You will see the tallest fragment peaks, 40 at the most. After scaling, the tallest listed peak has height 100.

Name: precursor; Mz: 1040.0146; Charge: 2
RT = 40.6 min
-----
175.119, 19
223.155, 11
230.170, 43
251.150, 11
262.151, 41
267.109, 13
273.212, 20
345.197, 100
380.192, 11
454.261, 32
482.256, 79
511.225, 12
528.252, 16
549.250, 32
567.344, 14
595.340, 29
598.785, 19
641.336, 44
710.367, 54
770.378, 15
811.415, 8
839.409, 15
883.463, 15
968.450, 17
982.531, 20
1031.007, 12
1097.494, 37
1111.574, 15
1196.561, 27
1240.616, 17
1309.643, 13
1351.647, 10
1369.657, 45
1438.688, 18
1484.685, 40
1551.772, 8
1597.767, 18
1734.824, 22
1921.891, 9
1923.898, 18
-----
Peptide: (tmt)-DHIDEEEVIELHESR (confident, 99%)
Modified residues: a TMT 6/10/11-plex tag on the N-terminus; Chemical formula: C85[13C]4H140N23[15N]O33; Theoretical neutral mass: 2078.0119 Da; Precursor mass error: +1.3 ppm; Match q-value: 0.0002; Neutral mass: 2078.015 Da; Order not fixed by the main ion series: H12-E13
Assignments: b1 at 345.197 | b2 at 482.256 | b4 at 710.367 | y11 at 1369.657 | y5 at 641.336 | whole tag at 230.170 | y2 at 262.151 | y12 at 1484.685 | b7 at 1097.494 | a2 at 454.261 | b7²⁺ at 549.250 | b3 at 595.340 | b8 at 1196.561 | y14 at 1734.824 | y8 at 982.531 | y1 at 175.119 | b8²⁺ at 598.785 | y13 at 1597.767 | b10 at 1438.688 | y10 at 1240.616 | b6 at 968.450 | y4 at 528.252 | y7 at 883.463 | y9 at 1111.574 | b5 at 839.409 | y6 at 770.378 | a3 at 567.344 | internal HE at 267.109 | b9 at 1309.643 | y4-NH3 at 511.225 | precursor-H2O²⁺ at 1031.007 | internal HI at 251.150 | internal ELH at 380.192 | internal HI-CO at 223.155 | y11-H2O at 1351.647 | b11 at 1551.772 | a5 at 811.415

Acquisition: The sample derives from Drosophila melanogaster. The sample: run type: fraction series; strain: w1118; material: thorax (skeletal muscle), male; mixed conditions: age 1 week and 8 weeks; fraction: 13. The digesting enzyme was trypsin. Instrument used: Orbitrap Fusion. Fragmentation used: HCD.